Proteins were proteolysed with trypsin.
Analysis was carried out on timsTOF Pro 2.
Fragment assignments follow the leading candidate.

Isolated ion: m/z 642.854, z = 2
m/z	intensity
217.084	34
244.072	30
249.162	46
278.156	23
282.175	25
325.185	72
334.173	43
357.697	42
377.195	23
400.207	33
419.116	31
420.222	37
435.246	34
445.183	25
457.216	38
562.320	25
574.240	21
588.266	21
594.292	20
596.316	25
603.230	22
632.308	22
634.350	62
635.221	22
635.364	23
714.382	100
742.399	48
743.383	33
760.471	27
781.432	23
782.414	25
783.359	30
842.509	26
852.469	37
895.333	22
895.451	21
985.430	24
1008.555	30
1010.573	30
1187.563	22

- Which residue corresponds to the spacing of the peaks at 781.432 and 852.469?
  Taking the difference yields 71.037, in agreement with alanine (A), residue mass 71.037.

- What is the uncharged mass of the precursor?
  It comes to 1283.693 Da, via (m/z − 1.00728) × 2.

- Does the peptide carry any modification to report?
  No reportable modification.

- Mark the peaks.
  y(5)+ at 634.350, y(6)+ at 781.432, y(7)+ at 852.469, y(9)+ at 1008.555, b(3)+ at 334.173, a(2)+ at 249.162

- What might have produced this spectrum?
  YLGVAFPVQYK
Chance of being right: 99%

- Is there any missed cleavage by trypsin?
  None present.

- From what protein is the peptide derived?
  Free fatty acid receptor 2 (Ffar2, Q8VCK6), residues 108 to 118.

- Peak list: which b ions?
  b3.